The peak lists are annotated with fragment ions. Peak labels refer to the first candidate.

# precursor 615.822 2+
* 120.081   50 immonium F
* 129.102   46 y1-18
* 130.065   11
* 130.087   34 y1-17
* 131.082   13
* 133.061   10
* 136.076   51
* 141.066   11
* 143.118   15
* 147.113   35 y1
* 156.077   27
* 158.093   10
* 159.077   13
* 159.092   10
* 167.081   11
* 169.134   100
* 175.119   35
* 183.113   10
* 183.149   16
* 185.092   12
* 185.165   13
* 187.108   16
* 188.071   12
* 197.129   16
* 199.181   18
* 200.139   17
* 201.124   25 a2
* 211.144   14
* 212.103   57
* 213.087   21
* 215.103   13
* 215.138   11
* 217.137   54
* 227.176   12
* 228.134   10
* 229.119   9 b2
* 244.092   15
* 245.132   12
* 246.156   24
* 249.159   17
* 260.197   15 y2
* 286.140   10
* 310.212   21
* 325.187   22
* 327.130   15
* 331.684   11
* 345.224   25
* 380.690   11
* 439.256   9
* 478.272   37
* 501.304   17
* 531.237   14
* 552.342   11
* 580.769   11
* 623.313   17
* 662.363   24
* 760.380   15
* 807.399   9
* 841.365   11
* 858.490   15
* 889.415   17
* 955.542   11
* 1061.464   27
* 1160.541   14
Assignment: LDDHTLEFLK 35%
Precursor neutral mass: 1229.629 Da

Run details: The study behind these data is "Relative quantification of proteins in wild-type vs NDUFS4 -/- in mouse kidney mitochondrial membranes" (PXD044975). The biological material was derived from Mus musculus. The sample was digested using trypsin. Instrument: Q Exactive HF, HCD.